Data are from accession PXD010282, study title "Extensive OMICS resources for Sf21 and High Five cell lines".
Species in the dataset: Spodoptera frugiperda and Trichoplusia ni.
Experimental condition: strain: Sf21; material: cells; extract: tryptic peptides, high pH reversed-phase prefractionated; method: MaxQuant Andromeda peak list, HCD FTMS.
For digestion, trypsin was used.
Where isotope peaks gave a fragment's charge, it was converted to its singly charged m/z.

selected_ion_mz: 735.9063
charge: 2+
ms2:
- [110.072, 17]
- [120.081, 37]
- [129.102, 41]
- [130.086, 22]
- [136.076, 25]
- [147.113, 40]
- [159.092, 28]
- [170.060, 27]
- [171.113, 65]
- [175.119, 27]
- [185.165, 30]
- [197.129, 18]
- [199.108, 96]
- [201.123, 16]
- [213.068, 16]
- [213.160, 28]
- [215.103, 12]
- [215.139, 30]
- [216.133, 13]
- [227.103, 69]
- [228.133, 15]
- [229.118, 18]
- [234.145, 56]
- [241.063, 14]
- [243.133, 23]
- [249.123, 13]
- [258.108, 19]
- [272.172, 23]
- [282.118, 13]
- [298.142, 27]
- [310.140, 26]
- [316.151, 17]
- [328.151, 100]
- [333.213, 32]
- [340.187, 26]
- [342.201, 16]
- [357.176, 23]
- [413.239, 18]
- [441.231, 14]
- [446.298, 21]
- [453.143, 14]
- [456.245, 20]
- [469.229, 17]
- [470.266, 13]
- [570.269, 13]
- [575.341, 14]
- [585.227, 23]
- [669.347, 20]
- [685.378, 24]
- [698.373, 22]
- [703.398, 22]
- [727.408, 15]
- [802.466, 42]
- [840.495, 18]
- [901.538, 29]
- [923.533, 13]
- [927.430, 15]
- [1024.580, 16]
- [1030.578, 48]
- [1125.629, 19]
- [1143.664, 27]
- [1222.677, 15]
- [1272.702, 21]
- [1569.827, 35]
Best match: TPEIEVVQEIVSK
Reliability: confident
Chemical formula: C65H111N15O23
Error: +0.2 ppm
Matched intensity: 68%
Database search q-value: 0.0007
Neutral mass: 1469.798 Da
Peak assignments: {"y_1-H2O": 129.102, "y_1-NH3": 130.086, "y_1": 147.113, "a_2": 171.113, "internal IV-CO": 185.165, "b_2": 199.108, "internal EV-CO": 201.123, "internal IV": 213.160, "internal EI-CO": 215.139, "y_2-H2O": 216.133, "internal PE": 227.103, "internal VQ": 228.133, "internal EV": 229.118, "y_2": 234.145, "internal EI": 243.133, "internal QE": 258.108, "b_3-H2O": 310.140, "b_3": 328.151, "y_3": 333.213, "internal PEI": 340.187, "internal IEV": 342.201, "internal VQE": 357.176, "a_4": 413.239, "b_4": 441.231, "y_4": 446.298, "internal EVVQ": 456.245, "internal PEIE": 469.229, "y_5": 575.341, "b_6": 669.347, "y_12^2+": 685.378, "y_6": 703.398, "y_7": 802.466, "y_8": 901.538, "y_9": 1030.578, "y_10": 1143.664, "y_11": 1272.702}